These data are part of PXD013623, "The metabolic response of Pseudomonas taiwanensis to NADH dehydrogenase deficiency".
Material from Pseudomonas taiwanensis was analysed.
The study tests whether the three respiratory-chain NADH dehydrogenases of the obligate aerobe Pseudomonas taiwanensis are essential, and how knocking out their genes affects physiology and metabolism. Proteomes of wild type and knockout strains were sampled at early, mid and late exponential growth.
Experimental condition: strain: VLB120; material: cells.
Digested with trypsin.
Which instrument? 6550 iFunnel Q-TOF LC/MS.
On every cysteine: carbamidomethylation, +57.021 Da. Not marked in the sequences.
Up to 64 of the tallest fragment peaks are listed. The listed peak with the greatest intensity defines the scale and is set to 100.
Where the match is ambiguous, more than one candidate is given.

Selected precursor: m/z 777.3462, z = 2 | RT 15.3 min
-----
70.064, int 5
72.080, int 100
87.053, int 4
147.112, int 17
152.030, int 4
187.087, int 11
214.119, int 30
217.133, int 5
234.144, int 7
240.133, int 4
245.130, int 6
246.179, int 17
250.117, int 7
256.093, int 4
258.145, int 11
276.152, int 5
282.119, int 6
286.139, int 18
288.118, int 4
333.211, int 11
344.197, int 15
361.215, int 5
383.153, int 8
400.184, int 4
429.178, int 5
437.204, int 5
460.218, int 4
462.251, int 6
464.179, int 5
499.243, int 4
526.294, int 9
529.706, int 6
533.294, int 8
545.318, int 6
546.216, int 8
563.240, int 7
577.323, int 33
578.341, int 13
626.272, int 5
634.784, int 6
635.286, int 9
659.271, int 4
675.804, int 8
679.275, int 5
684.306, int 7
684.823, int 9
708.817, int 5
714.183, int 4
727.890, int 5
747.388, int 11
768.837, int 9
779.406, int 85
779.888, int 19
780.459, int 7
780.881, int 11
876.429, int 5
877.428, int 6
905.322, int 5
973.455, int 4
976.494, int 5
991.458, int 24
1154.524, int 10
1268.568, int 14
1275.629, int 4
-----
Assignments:
- 72.080: imm(V)
- 147.112: y1
- 214.119: int. VN
- 246.179: y2
- 258.145: a3
- 286.139: b3
- 288.118: int. ATD
- 361.215: y3
- 383.153: b4-17
- 400.184: b4
- 462.251: y4
- 533.294: y5
- 546.216: b5-17
- 563.240: b5
- 626.272: y11-17(2+)
- 634.784: y11(2+)
- 675.804: y12-17(2+)
- 684.306: y12(2+)
- 747.388: y7
- 768.837: p-17(2+)
- 876.429: y8
- 877.428: y8 13C
- 905.322: b8-17
- 973.455: y9-18
- 991.458: y9
- 1154.524: y10
- 1268.568: y11
Candidate: ADVNYDEDVATDVK
Confidence: 99%
Not ruled out: none
Precursor mass error: -7.4 ppm
Cleavages seen: 11 of 13
Source protein: Enoyl-[acyl-carrier-protein] reductase [NADH] (fabV, A0ABR6VBZ6)
Position in protein: 384-397
Order not fixed by the main ion series: A1-D2, D8-V9